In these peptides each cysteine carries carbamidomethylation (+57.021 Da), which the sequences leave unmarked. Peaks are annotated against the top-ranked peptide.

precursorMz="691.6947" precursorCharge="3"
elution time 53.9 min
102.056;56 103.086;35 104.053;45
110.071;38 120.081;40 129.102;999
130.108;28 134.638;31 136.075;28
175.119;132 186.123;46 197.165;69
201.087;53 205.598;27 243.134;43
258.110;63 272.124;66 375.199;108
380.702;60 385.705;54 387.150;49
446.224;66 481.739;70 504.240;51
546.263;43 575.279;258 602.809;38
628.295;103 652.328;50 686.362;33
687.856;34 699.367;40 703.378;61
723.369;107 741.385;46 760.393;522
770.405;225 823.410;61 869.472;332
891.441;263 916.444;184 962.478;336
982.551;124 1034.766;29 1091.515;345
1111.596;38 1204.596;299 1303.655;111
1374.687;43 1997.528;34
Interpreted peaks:
- y1 +R, 175.119
- y3 +AE, 375.199
- y4 +E, 504.240
- y5 +A, 575.279
- y6 +K, 703.378
- y7 +G, 760.393
- y7 2+, 380.702
- y8 +M, 891.441
- y8 2+, 446.224
- y9 +A, 962.478
- y9 2+, 481.739
- y10 +E, 1091.515
- y10 2+, 546.263
- y11 +I, 1204.596
- y11 2+, 602.809
- y12 +V, 1303.655
- y12 2+, 652.328
- y13 +A, 1374.687
- y13 2+, 687.856
- y14 2+ +A, 723.369
- y16 2+ +AE, 823.410
- y18 2+ +GE, 916.444
- b7, 699.367
- b8 +A, 770.405
- b8 2+, 385.705
- b9 +V, 869.472
- b10 +I, 982.551
- b11 +E, 1111.596
- b15-NH3 2+, 741.385
- GK internal, 186.123
- EA internal, 201.087
- IE internal, 243.134
- GEA internal, 258.110
- AEA internal, 272.124
- GEAE internal, 387.150
- immonium E, 102.056
- immonium M, 104.053
Peptide candidates:
1) KIGEAEAAVIEAMGKAEAER - 99%
Precursor mass error: +2.4 ppm
Share of listed intensity explained: 75%
Cleavages seen: 15 of 19
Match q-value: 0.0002
Protein match: Flotillin-2 (FLOT2, Q14254)
Position in protein: 321-340
Precursor neutral mass: 2072.062 Da
Residues whose order the peaks leave open: K1-I2, G3-E4, A5-E6, A18-E19

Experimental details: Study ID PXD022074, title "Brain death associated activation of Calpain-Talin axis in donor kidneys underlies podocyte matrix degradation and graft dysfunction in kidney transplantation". The sample under study is from Homo sapiens. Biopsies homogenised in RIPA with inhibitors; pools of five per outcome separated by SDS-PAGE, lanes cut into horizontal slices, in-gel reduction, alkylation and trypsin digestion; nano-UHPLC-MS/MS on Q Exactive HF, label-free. Experimental condition: run type: fraction series; material: kidney cortex biopsy, pooled; fraction: gel slice 14. The protease used was trypsin. These spectra were measured on Q Exactive HF.